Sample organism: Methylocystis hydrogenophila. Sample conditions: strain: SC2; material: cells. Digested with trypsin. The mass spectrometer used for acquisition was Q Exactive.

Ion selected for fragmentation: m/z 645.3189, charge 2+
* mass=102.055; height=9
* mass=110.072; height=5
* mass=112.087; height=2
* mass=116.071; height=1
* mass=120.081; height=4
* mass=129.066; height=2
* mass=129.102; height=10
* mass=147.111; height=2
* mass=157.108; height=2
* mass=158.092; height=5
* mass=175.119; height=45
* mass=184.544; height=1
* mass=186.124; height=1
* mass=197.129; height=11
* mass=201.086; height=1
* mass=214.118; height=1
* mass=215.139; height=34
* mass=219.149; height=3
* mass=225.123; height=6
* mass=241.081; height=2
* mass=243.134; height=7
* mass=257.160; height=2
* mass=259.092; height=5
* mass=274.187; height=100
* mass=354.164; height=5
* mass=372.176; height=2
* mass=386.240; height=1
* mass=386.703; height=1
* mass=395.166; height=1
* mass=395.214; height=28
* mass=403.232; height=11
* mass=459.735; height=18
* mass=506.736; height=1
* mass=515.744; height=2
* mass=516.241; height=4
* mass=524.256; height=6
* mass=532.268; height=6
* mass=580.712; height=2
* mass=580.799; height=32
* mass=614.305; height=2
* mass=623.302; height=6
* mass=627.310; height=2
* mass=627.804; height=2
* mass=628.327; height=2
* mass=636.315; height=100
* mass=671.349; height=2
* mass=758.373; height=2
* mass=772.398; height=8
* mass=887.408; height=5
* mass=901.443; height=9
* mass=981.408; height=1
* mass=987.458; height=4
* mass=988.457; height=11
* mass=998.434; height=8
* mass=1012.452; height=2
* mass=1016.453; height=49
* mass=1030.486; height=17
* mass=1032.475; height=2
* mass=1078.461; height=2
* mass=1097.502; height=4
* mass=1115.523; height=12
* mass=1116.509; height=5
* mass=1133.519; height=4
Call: EIEETREEVR
P(correct): 0.60
Close rivals: ELEETREEVR (prob. 0.35)
Peak identities (best match):
a_1	102.055
Imm-R-NH3	112.087
y_1-H2O	157.108
y_1-NH3	158.092
y_1	175.119
a_2	215.139
b_2-H2O	225.123
int EE-H2O	241.081
b_2	243.134
y_2-NH3	257.160
int EE	259.092
y_2	274.187
b_3-H2O	354.164
b_3	372.176
y_6-NH3²⁺	386.703
y_6²⁺	395.214
y_3	403.232
y_7²⁺	459.735
y_8-NH3²⁺	515.744
int EETR	516.241
y_8²⁺	524.256
y_4	532.268
y_9²⁺	580.799
p-H2O²⁺	636.315
y_5-NH3	671.349
b_6	758.373
y_6-NH3	772.398
b_7	887.408
y_7-NH3	901.443
a_8	988.457
b_8-H2O	998.434
b_8	1016.453
y_8-NH3	1030.486
b_9-H2O	1097.502
b_9	1115.523